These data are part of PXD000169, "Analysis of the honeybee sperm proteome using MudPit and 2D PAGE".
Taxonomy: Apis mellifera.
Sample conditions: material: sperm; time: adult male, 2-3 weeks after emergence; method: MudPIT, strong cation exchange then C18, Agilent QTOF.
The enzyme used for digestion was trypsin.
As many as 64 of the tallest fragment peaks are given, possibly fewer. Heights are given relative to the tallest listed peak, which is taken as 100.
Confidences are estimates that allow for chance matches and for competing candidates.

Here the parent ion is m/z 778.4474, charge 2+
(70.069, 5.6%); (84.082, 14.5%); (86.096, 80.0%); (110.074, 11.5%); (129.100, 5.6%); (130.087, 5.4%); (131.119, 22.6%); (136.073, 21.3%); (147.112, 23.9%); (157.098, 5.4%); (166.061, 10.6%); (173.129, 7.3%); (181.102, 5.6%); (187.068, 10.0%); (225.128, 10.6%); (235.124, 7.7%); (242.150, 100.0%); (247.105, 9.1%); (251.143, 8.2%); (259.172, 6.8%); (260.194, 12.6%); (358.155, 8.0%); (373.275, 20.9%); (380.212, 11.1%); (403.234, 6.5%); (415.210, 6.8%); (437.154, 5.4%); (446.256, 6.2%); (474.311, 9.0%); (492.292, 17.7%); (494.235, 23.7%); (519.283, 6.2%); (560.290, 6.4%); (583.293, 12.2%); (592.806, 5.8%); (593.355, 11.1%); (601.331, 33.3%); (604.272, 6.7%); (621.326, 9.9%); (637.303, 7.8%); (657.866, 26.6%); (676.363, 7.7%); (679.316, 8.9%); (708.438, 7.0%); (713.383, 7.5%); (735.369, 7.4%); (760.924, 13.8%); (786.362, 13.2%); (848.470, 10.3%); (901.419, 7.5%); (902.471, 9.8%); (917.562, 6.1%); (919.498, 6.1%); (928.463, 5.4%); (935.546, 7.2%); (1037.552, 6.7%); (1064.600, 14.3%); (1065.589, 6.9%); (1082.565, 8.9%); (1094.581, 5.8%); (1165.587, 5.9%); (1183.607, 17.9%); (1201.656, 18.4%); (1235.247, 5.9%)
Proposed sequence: LQIHENLAYTLLK
Probability: 99%
Elemental formula: C72H118N18O20 | Intensity explained: 69% | Backbone bonds with an ion: 11 of 12 | Source protein: Succinate--CoA ligase [ADP-forming] subunit beta, mitochondrial (LOC551958, A0A7M7R874) | Residues: 35-47 | Protein's organism: Apis mellifera | Observed mass: 1554.880 Da | Cleavage: one end was not made by the enzyme
Explained peaks:
147.112 y1+
260.194 y2+
373.275 y3+
474.311 y4+
708.438 y6+
935.546 y8+
1064.600 y9+
1201.656 y10+
601.331 y10++
657.866 y11++
242.150 b2+
492.292 b4+
621.326 b5+
735.369 b6+
848.470 b7+
919.498 b8+
1082.565 b9+
1183.607 b10+
129.100 y1-H2O+
130.087 y1-NH3+
917.562 y8-H2O+
592.806 y10-NH3++
713.383 y12-NH3++
225.128 b2-NH3+
902.471 b8-NH3+
1165.587 b10-H2O+
583.293 b10-H2O++
494.235 int(IHEN)
84.082 immonium K-NH3
86.096 immonium L/I
110.074 immonium H
136.073 immonium Y
1065.589 y9+ M+1